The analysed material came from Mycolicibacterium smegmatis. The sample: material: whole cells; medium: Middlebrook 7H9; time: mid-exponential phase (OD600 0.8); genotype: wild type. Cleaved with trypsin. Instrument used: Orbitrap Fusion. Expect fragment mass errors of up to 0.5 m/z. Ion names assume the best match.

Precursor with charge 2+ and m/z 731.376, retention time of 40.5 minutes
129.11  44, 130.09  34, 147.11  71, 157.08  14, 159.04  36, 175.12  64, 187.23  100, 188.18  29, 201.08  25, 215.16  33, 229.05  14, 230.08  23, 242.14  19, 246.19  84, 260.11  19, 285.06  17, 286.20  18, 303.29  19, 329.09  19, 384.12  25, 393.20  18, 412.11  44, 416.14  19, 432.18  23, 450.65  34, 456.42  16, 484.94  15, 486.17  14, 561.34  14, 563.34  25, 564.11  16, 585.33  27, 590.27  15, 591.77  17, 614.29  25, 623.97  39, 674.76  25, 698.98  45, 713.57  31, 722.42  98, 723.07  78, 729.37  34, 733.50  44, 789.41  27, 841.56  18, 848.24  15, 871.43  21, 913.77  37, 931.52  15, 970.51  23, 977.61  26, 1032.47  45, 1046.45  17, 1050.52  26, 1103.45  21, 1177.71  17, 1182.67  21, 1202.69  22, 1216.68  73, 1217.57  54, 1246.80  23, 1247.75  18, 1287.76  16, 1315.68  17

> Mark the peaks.
precursor-18^2 at 722.42 | y2 at 246.19 | b11 at 1216.68 | y1 at 175.12 | b11 iso1 at 1217.57 | y7 at 733.50 | b6 at 729.37 | y9 at 977.61 | y5 at 563.34 | b5 at 614.29 | b9 at 970.51 | a8 at 871.43 | y3 at 393.20 | y12-18 at 1315.68 | y11 at 1177.71 | b12 at 1287.76 | y1-18 at 157.08

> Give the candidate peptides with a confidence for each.
1. QRAEEDAVAVFAR: 99%

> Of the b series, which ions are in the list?
b5, b6, b9, b11 and b12.